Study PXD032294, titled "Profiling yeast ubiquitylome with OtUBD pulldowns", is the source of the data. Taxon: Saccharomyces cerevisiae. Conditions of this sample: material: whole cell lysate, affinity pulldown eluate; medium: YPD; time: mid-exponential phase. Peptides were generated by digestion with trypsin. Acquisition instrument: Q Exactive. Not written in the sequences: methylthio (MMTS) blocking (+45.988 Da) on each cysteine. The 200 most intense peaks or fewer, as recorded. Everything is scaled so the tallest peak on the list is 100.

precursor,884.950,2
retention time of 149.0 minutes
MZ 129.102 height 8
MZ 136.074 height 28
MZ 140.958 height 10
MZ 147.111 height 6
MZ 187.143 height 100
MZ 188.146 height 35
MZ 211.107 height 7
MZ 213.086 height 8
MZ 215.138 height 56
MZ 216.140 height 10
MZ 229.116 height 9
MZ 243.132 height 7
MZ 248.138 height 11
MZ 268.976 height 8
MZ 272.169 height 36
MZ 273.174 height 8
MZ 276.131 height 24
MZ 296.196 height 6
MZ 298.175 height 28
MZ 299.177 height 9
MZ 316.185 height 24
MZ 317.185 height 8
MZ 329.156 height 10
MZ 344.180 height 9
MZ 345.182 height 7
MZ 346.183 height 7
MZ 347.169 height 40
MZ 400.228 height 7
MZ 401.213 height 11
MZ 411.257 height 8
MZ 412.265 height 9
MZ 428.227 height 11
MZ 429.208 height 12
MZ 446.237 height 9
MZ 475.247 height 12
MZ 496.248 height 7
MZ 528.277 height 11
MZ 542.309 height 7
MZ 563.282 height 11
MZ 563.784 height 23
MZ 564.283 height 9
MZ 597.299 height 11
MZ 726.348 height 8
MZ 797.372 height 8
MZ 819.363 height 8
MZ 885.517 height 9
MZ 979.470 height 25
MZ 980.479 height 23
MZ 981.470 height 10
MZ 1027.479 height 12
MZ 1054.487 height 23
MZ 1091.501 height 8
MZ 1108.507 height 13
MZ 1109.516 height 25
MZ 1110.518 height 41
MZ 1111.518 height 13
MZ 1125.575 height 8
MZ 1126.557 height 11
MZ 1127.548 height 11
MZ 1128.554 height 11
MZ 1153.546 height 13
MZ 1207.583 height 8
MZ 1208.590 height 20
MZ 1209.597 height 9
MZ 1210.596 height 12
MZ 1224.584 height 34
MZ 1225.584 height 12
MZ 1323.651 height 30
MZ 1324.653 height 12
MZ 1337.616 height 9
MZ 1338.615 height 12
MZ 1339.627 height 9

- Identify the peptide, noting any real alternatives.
  QFAVVAVEQAETYWK [99%]

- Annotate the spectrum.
  347.169 b3, 1224.584 y10, 1323.651 y11, 136.074 Imm-Y, 276.131 b2, 1054.487 y8, 1153.546 y9, 429.208 b4-NH3, 1324.653 y11 isotope, 1225.584 y10 isotope, 597.299 y4, 528.277 b5-NH3, 428.227 b4-H2O, 248.138 a2, 329.156 b3-H2O, 446.237 b4, 129.102 y1-H2O, 726.348 y5, 797.372 y6, 496.248 y3, 147.111 y1

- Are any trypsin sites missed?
  None.

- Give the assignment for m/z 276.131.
  That's b2 at m/z 276.131, in other words the first 2 residues (QF), charge 1+.

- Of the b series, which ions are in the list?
  b2, b3 and b4.

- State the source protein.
  Protein PBDC1 homolog (YPL225W, Q08971), residues 18 to 32.